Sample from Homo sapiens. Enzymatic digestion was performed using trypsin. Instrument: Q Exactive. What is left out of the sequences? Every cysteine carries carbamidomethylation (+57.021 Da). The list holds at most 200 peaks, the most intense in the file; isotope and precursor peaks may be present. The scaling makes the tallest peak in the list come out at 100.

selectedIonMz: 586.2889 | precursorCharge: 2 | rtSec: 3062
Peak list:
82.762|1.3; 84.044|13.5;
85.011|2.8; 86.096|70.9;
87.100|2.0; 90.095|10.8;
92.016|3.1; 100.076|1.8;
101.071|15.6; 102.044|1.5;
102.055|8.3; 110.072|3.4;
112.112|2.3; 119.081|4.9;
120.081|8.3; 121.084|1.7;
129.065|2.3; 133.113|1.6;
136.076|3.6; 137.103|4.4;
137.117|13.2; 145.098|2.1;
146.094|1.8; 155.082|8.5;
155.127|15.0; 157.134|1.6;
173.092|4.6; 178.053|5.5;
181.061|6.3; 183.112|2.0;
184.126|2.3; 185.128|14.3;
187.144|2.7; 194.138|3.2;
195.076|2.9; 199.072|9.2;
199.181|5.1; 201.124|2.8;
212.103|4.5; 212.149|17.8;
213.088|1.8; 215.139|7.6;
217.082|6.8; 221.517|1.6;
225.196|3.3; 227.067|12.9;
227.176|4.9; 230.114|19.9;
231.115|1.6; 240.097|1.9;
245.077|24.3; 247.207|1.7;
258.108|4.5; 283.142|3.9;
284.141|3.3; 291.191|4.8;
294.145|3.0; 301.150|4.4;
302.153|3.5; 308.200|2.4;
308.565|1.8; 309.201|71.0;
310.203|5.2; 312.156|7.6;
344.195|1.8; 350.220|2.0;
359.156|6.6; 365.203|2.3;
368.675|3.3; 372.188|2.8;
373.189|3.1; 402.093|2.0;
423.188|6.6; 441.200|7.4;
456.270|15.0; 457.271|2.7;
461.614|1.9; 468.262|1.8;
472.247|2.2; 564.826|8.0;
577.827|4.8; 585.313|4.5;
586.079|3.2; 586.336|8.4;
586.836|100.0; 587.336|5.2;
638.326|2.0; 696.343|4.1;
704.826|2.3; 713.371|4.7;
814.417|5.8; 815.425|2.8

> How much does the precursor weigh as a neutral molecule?
The neutral mass is 1170.563 Da, from (m/z − 1.00728) × 2.

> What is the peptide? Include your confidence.
1. EDITQEFPGK[+8.0142] (99%)

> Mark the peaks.
y3 (309.201); L/I immonium (86.096); b2 (245.077); int. TQ (230.114); y2 (212.149); Q immonium (101.071); y1 (155.127); y4 (456.270); E-H2O immonium (84.044); y1-H2O (137.117); b2-H2O (227.067); int. PG (155.082); F immonium (120.081); a1 (102.055); int. IT (215.139); b4-H2O (441.200); a2 (217.082); int. TQE (359.156); y7 (814.417); y3+i (310.203); y3-H2O (291.191); y6 (713.371); int. QE (258.108); int. TQ-H2O (212.103); y6-NH3 (696.343); y2-H2O (194.138); y7+i (815.425); int. IT-CO (187.144); y4+i (457.271); L/I immonium+i (87.100); int. QE-H2O (240.097); F immonium+i (121.084); int. TQ+i (231.115)

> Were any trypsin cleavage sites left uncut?
Zero missed sites.